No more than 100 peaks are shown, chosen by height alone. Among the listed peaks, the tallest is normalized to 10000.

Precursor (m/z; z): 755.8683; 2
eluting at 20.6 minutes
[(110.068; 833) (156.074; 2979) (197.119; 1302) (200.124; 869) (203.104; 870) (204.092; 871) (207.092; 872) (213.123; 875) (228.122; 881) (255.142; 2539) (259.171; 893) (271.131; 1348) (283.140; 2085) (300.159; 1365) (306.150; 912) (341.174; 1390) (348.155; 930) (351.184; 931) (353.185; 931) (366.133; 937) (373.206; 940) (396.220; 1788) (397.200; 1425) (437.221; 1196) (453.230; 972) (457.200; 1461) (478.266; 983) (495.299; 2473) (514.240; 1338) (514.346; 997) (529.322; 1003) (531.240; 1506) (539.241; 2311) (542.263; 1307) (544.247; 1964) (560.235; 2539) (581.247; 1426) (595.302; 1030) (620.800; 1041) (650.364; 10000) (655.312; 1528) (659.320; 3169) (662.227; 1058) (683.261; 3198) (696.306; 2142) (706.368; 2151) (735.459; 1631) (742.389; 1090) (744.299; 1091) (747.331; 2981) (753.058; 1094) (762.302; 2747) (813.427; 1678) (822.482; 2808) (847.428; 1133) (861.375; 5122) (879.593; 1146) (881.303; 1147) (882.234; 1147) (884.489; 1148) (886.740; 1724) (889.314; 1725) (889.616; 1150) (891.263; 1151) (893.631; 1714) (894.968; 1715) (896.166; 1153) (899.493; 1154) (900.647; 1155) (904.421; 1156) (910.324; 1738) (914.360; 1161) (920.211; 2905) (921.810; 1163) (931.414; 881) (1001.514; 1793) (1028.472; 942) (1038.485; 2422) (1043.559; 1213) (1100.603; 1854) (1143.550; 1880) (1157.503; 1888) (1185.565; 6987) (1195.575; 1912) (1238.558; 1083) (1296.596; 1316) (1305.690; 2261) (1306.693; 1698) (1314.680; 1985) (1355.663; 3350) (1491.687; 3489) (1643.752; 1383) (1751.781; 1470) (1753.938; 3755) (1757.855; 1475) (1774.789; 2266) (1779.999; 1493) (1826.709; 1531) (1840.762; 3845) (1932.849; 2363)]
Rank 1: VPEFADSDPANIVH
Assignment confidence: 90%
Theoretical neutral mass: 1509.7100 Da; Precursor mass error: +8.0 ppm; Cleavages seen: 6 of 13; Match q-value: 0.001; Protein match: Integral membrane protein 2B (ITM2B, Q9Y287); Organism: Homo sapiens; Order not fixed by the main ion series: V1-E3, A5-D6, S7-D8, P9-I12
Ions assigned:
* 156.074 = y1
* 255.142 = y2
* 283.140 = internal-PAN
* 348.155 = internal-EFA
* 396.220 = internal-PANI
* 495.299 = internal-PANIV
* 560.235 = internal-PEFAD
* 650.364 = y6
* 659.320 = b6
* 747.331 = p-NH3++
* 861.375 = b8
* 1038.485 = y10
* 1185.565 = y11
* 1238.558 = b12-H2O
* 1296.596 = y12-H2O
* 1355.663 = b13

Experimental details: Material from Homo sapiens was analysed. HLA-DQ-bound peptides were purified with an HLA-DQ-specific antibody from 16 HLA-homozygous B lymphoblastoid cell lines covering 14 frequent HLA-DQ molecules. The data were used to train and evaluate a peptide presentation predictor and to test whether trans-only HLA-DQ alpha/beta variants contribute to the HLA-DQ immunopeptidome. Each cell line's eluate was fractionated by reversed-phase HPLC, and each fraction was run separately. Sample details: run type: fraction series; strain: IHW09093; material: HLA-homozygous B lymphoblastoid cells; medium: RPMI with 15% fetal bovine serum and sodium pyruvate; extract: HLA-DQ-bound peptides (SPVL3 antibody affinity eluate); fraction: RP-HPLC fraction 20. The analysis was done without digesting the sample with a protease. Measurements were performed with TripleTOF 5600 as the instrument.